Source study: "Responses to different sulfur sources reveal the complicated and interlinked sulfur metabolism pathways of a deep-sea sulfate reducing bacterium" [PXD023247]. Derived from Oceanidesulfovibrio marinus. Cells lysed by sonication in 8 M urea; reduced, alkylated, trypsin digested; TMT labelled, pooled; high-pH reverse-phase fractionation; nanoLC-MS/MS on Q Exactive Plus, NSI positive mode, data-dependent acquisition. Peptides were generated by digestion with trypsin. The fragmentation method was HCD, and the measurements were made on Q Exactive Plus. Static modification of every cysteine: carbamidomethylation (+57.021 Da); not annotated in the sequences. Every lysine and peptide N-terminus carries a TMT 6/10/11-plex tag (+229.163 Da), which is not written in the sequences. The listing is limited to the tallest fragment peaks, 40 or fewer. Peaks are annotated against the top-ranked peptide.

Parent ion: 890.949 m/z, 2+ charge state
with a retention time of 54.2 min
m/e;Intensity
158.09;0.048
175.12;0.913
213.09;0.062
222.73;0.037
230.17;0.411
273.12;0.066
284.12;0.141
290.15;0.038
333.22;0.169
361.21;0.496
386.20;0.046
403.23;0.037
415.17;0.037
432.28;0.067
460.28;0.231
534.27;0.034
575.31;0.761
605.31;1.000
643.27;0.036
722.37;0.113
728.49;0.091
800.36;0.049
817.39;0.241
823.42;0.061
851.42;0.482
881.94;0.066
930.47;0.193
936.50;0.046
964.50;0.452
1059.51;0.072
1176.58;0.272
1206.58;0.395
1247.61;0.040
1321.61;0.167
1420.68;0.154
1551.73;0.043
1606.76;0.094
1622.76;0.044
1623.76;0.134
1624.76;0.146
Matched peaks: 175.12 [y1]; 290.15 [y2]; 403.23 [y3]; 534.27 [y4]; 605.31 [y5]; 817.39 [y7]; 930.47 [y8]; 1059.51 [y9]; 1206.58 [y10]; 1321.61 [y11]; 1420.68 [y12]; 361.21 [b1]; 460.28 [b2]; 575.31 [b3]; 722.37 [b4]; 851.42 [b5]; 964.50 [b6]; 1176.58 [b8]; 1247.61 [b9]; 1606.76 [b12]; 158.09 [y1-17]; 273.12 [y2-17]; 386.20 [y3-17]; 800.36 [y7-17]; 333.22 [a1]; 432.28 [a2]; 823.42 [a5]; 936.50 [a6]; 881.94 [precursor-18(2+)]; 213.09 [int PD]; 284.12 [int PDA]; 415.17 [int PDAM]; 643.27 [int PDAMLD]; 230.17 [whole tag]
Rank 1: MVDFEIPDAMLDR (confident)
Share of listed intensity explained: 94%
Backbone bonds with an ion: 11 of 12
From protein: Trigger factor (tig, A0A6P1ZGE1)
Location: 299-311
Precursor neutral mass: 1779.883 Da